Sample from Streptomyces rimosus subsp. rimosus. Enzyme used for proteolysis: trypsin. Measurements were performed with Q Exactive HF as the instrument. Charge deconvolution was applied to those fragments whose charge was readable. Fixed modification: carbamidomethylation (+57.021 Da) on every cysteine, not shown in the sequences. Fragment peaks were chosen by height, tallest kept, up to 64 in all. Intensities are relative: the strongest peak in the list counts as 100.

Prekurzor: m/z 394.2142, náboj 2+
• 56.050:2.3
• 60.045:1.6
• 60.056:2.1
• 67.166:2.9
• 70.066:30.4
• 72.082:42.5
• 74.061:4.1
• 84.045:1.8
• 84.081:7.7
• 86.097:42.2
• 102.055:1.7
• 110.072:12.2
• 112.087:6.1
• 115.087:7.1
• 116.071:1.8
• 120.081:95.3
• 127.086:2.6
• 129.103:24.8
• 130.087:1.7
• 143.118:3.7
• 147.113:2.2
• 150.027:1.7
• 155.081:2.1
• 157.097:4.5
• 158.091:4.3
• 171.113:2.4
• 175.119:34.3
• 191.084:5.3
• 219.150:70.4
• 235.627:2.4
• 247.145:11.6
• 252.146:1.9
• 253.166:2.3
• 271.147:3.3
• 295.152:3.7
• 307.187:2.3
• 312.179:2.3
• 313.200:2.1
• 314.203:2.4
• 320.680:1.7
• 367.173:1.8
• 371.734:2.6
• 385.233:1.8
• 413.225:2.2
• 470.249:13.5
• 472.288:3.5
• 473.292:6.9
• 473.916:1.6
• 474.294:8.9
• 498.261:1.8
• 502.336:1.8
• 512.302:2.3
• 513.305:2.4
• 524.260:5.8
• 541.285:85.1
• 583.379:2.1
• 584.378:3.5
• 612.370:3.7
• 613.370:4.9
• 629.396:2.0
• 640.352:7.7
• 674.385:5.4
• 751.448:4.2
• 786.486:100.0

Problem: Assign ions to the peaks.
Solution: [(72.08, "imm. V"), (74.06, "imm. T"), (110.07, "imm. H"), (112.09, "imm. R-NH3"), (120.08, "imm. F"), (143.12, "int VA-CO"), (158.09, "y1-NH3"), (171.11, "int VA"), (175.12, "y1"), (219.15, "a2"), (235.63, "y4^2+"), (247.15, "b2"), (271.15, "y5^2+"), (295.15, "y2-NH3"), (312.18, "y2"), (320.68, "y6^2+"), (367.17, "int AGTH"), (413.23, "y3"), (470.25, "y4"), (524.26, "y5-NH3"), (541.29, "y5"), (640.35, "y6")]

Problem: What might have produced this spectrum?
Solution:
1) FVAGTHR - almost certain

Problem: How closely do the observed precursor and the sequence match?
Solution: Error +0.2 ppm vs. calculated m/z 394.2141.

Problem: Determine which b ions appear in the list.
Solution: b2.

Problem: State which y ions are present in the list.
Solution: y1, y2, y3, y4, y5 and y6.